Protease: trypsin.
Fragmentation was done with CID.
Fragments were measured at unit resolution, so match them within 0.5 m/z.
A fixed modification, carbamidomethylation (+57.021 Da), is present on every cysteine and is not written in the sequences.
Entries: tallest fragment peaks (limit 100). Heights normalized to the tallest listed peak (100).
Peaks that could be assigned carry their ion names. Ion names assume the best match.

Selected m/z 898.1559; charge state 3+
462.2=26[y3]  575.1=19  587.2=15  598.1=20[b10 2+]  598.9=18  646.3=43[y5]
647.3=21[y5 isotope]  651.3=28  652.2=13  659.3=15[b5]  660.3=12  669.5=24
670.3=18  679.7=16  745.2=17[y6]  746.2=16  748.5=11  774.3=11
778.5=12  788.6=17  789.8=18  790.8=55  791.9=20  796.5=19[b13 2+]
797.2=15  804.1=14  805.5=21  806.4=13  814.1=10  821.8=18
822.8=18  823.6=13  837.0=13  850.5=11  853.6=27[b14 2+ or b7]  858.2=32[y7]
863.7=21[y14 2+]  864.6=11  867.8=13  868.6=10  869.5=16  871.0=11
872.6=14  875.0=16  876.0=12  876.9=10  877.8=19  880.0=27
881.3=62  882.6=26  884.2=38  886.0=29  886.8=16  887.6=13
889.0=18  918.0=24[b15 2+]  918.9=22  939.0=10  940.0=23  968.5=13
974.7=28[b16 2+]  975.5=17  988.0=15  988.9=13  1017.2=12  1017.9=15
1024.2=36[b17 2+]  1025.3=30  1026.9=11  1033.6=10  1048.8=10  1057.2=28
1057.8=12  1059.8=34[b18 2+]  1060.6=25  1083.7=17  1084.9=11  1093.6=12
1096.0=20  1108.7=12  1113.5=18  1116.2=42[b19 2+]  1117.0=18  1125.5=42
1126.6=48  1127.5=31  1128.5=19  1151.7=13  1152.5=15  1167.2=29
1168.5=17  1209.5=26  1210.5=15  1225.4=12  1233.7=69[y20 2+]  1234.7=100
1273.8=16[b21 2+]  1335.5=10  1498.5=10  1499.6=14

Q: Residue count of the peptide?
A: 22 residues in total.

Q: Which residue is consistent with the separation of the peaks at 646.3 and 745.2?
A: A gap of 98.9 fits valine (V), residue mass 99.1.

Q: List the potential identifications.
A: ILYIRPPNNIYSFNELVALWEK
Confidence: 99%

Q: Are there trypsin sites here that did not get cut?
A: None.

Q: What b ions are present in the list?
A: b5, b10, b13, b15, b16, b17, b18, b19 and b21.